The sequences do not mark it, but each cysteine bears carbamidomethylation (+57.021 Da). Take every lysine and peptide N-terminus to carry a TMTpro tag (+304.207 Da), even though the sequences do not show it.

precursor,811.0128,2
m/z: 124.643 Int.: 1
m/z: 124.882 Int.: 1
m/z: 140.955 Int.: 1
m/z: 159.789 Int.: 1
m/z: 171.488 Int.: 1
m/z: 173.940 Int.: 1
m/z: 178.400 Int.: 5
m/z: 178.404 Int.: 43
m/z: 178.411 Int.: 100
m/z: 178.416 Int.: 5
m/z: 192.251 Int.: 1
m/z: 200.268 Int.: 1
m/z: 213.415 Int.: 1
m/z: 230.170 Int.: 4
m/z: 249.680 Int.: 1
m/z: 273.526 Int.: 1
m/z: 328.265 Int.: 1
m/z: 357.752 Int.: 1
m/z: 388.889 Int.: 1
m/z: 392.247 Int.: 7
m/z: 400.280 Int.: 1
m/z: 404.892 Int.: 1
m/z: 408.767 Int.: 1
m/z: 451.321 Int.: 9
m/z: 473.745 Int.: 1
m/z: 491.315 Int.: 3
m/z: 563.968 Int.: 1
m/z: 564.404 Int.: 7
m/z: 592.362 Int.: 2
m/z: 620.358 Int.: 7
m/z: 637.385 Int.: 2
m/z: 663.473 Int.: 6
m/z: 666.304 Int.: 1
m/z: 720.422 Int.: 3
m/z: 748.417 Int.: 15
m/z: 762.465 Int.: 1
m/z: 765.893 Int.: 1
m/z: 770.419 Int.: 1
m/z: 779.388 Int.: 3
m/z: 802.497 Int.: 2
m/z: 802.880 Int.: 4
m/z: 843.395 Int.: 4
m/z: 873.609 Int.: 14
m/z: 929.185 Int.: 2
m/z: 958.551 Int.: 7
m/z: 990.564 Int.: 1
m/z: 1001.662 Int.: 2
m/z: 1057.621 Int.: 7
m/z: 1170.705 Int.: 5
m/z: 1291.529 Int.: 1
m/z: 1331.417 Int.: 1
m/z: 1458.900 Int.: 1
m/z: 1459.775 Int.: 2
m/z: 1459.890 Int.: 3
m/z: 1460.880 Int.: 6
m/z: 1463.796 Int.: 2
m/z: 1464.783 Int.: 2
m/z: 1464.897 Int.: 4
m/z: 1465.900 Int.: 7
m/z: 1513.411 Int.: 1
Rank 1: SVEQPIVLK, high, 99%
Mods: only the fixed ones
Calculated monoisotopic mass: 1620.0107 Da
Error: +0.2 ppm
Explained intensity: 29%
Bond coverage: 7 of 8
Protein: Ras GTPase-activating protein 3 (RASA3, Q14644)
Residues: 571-579
Organism: Homo sapiens
Stretches of unproven order: P5-I6
Identified fragments: y(1) (451.321), y(2) (564.404), y(3) (663.473), y(5) (873.609), y(6) (1001.662), b(1) (392.247), b(2) (491.315), b(3) (620.358), b(4) (748.417), b(6) (958.551), b(7) (1057.621), b(8) (1170.705), a(3) (592.362), a(4) (720.422), precursor-NH3++ (802.497)

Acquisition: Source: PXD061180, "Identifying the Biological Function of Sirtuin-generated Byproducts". The sample analysed here came from Homo sapiens. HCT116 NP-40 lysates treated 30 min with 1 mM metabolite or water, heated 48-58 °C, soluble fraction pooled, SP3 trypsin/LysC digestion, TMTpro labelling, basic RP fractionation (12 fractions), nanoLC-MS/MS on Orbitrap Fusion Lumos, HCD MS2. Recorded for this sample: strain: HCT116; material: cell lysate; extract: soluble fraction after 48-58 °C heat gradient; multiplexed treatments: water control, O-acetyl-ADP-ribose, ADP-ribose, nicotinamide, NAD, AMP (1 mM each). Enzymatic digestion was performed using trypsin. For these measurements the instrument was Orbitrap Fusion Lumos and fragmentation was done by HCD.